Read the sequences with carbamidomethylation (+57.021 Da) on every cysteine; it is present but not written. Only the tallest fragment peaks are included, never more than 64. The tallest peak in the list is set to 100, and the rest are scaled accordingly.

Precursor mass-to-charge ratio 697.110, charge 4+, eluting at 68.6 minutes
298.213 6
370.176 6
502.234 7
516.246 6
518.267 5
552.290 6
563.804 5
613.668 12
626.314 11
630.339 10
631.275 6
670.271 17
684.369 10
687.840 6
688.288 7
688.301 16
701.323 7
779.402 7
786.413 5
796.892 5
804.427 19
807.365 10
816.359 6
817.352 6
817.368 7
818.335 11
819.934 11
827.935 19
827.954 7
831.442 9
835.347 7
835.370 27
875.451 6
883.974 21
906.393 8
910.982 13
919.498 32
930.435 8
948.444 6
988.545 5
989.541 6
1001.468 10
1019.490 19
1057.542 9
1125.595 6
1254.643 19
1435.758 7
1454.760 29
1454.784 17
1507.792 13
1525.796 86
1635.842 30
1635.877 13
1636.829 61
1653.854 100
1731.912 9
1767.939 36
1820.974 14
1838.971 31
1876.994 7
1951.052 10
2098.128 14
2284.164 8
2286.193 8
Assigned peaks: 804.43 y7, 875.45 y8 +A, 988.55 y9 +L, 1125.60 y10 +H, 1254.64 y11 +E, 684.37 y12++ +L, 1454.76 y13 +S, 1525.80 y14 +A, 1653.85 y15 +Q, 883.97 y16++ +L, 919.50 y17++ +A, 1951.05 y18 +L, 2098.13 y19 +F, 2284.16 y21 +GE, 502.23 b4, 688.29 b6 +GE, 835.37 b7 +F, 948.44 b8 +L, 1019.49 b9 +A, 786.41 y7-H2O, 1507.79 y14-H2O, 1635.84 y15-H2O, 1636.83 y15-NH3, 1820.97 y17-NH3, 910.98 y17-NH3++, 670.27 b6-H2O, 817.35 b7-H2O, 930.44 b8-H2O, 1001.47 b9-H2O, 807.37 a7, 298.21 int LAL, 989.54 y9 13C
ID: WDSLGEFLALQASLEHLAQ(deam)TQGNKK
Estimated confidence: 50%
Other candidates: WDSLGEFLALQASLEHLAQTQ(deam)GNKK [25%]; WDSLGEFLALQASLEHLAQTQGN(deam)KK [20%]

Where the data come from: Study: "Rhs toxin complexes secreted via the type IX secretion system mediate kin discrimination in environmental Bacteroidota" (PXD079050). Source species: Chryseobacterium nematophagum. Experimental condition: material: culture supernatant (secreted proteins); time: overnight culture; extract: TCA precipitation. Digest: trypsin. Which instrument? timsTOF HT.